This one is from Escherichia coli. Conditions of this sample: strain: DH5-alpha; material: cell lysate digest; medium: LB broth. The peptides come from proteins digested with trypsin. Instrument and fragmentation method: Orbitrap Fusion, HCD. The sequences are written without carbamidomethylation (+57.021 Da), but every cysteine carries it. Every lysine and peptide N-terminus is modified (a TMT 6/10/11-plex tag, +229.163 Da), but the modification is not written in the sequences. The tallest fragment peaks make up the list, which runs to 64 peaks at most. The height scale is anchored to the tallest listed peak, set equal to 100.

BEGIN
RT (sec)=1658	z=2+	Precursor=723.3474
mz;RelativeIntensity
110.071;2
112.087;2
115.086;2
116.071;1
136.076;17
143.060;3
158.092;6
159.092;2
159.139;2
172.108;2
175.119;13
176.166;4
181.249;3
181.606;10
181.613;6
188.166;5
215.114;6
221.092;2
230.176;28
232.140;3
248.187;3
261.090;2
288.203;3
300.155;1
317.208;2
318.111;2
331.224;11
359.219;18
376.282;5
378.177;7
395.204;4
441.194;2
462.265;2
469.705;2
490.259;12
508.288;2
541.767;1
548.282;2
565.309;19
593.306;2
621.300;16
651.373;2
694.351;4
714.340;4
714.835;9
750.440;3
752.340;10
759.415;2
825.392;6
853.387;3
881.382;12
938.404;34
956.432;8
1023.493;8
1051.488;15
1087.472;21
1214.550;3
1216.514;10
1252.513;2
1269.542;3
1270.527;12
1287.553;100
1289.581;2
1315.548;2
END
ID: EMMMEGLYGR [0.99]
Modifications: only the fixed ones | Formula: C58[13C]4H101N14[15N]O18S3 | Calculated monoisotopic mass: 1444.6716 Da | Error: +6.0 ppm | Cleavages seen: 9 of 9 | From protein: Glutaminase 1 (glsA1, Q8XD23) | Taxon: Escherichia coli | Precursor neutral mass: 1444.680 Da | Cleavage: one end was not made by the enzyme
Annotated peaks: 175.12 -> y1, 232.14 -> y2, 395.20 -> y3, 508.29 -> y4, 565.31 -> y5, 694.35 -> y6, 825.39 -> y7, 956.43 -> y8, 1087.47 -> y9, 359.22 -> b1, 490.26 -> b2, 621.30 -> b3, 752.34 -> b4, 881.38 -> b5, 938.40 -> b6, 1051.49 -> b7, 1214.55 -> b8, 158.09 -> y1-NH3, 215.11 -> y2-NH3, 378.18 -> y3-NH3, 548.28 -> y5-NH3, 462.27 -> a2, 593.31 -> a3, 853.39 -> a5, 1023.49 -> a7, 714.34 -> prec-H2O(2+), 714.84 -> prec-NH3(2+), 221.09 -> int(YG), 261.09 -> int(ME), 300.16 -> int(EGL), 318.11 -> int(MEG), 112.09 -> Imm-R-NH3, 136.08 -> Imm-Y